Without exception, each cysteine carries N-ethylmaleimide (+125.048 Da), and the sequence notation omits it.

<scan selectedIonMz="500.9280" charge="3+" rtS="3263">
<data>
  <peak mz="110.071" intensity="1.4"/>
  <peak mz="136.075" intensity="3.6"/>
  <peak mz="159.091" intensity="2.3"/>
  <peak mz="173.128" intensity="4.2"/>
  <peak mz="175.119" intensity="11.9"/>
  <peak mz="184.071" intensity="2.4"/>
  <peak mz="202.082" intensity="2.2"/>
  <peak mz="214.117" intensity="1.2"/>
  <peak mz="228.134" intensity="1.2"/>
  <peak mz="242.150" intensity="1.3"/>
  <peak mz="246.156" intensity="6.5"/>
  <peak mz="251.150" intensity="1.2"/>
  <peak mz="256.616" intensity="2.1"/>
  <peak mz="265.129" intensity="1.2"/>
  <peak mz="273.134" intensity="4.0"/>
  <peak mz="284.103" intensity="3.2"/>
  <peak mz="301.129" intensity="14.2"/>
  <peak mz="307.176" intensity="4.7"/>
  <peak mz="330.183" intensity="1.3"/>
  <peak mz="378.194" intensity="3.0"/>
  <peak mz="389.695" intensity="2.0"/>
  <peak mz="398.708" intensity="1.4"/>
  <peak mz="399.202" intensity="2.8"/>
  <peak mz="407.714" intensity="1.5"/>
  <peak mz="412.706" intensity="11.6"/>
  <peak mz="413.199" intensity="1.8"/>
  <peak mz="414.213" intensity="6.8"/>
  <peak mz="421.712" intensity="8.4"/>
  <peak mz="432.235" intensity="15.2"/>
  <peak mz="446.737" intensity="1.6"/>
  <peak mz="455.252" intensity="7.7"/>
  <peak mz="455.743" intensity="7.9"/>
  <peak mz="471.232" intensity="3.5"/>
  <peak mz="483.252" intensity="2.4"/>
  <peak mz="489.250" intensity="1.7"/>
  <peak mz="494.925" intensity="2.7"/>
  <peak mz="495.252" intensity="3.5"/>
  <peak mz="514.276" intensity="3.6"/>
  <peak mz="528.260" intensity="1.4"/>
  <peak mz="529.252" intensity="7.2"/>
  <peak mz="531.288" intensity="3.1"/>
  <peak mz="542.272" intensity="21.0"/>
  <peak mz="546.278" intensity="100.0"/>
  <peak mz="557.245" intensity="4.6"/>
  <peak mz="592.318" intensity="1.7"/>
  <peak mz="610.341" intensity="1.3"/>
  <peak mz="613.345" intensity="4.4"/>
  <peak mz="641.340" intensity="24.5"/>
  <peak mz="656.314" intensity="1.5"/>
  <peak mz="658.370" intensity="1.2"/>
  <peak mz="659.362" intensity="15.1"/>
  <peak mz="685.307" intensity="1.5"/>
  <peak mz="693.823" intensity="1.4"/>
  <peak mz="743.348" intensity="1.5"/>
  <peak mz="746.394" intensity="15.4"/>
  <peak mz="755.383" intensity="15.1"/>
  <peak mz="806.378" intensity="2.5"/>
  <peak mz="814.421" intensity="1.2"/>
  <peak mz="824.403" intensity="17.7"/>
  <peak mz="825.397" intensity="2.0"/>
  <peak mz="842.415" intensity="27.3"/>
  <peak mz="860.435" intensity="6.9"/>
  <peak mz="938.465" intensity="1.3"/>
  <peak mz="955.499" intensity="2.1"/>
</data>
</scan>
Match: YHLGAVNSINWAR (near certain, 99%)
Modifications: none | Chemical formula: C68H101N21O18 | Calculated monoisotopic mass: 1499.7633 Da | Precursor mass error: -0.8 ppm | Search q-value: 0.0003 | Residues whose order the peaks leave open: Y1-H2
Explained peaks:
110.071  imm(H)
136.075  imm(Y)
159.091  imm(W)
175.119  y1
184.071  NS-H2O internal
202.082  NS internal
214.117  VN internal
228.134  IN internal
242.150  LGA internal
246.156  y2
251.150  HL internal
265.129  y4-NH3 2+
273.134  a2
301.129  b2
330.183  y5 2+
378.194  b7 2+
412.706  b8-H2O 2+
413.199  b8-NH3 2+
414.213  b3
421.712  b8 2+
432.235  y3
471.232  b4
494.925  prec-H2O 3+
495.252  prec-NH3 3+
514.276  a5
529.252  y4-NH3
542.272  b5
546.278  y4
592.318  y11-NH3 2+
613.345  a6
641.340  b6
659.362  y5
746.394  y6
755.383  b7
814.421  a8
824.403  b8-H2O
842.415  b8
860.435  y7
938.465  b9-NH3
955.499  b9

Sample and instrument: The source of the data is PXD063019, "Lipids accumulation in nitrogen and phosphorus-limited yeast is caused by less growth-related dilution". The study covers Yarrowia lipolytica and Rhodotorula toruloides. Sample conditions: strain: IFO0880; material: cells; method: label-free data-dependent acquisition, Orbitrap Fusion Lumos. Peptides were generated by digestion with trypsin. Ion dissociation was performed by HCD.